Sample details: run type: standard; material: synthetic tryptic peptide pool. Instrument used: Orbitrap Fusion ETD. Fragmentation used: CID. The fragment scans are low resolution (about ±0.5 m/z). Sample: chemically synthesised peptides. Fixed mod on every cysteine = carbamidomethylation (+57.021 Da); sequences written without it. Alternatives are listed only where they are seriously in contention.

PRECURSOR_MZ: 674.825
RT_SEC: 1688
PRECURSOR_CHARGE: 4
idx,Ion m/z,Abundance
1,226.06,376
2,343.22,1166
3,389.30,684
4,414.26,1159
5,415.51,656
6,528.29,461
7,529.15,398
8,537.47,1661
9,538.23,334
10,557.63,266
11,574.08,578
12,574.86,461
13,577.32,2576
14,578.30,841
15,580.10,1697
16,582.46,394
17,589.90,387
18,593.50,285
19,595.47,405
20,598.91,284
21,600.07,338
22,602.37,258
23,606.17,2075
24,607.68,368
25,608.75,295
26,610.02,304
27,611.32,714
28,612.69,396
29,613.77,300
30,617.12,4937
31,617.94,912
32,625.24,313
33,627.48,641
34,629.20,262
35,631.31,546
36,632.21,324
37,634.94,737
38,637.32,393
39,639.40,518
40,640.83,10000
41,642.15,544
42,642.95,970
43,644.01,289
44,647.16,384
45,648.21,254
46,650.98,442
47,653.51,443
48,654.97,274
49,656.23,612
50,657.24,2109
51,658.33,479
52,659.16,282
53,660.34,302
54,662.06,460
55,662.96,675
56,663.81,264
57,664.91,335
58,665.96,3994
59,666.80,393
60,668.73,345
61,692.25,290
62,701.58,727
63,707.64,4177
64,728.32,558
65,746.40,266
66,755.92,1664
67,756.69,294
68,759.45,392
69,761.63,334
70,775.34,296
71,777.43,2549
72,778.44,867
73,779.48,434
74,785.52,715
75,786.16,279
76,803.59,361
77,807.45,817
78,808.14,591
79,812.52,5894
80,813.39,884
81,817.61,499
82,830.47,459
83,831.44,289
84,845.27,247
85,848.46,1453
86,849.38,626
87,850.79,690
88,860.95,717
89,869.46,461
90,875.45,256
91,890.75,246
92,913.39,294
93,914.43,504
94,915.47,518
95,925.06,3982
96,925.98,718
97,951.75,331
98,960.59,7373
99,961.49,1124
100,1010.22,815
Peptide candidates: {"DRVELDSQSPHDEDPQAVTYAPVK": 0.99}
Elemental formula: C115H178N32O43
Monoisotopic mass: 2695.2726 Da
Explained intensity: 55%
Backbone bonds with an ion: 8 of 23
Termini: one end was not made by the enzyme
Order not shown by the fragments: D1-D6, S7-D14, P15-Q16, P22-K24
Peak labels: 343.22 -> y(3), 414.26 -> y(4), 537.47 -> y(10)++, 577.32 -> y(5), 578.30 -> y(5) M+1, 617.12 -> b(16)+++, 640.83 -> b(17)+++, 657.24 -> y(18)+++, 660.34 -> y(6)-H2O, 707.64 -> b(19)+++, 728.32 -> b(6), 759.45 -> y(7)-H2O, 777.43 -> y(7), 778.44 -> y(7) M+1, 812.52 -> b(14)++, 830.47 -> y(8)-H2O, 848.46 -> y(8), 849.38 -> y(8) M+1, 925.06 -> b(16)++, 960.59 -> b(17)++, 1010.22 -> b(18)++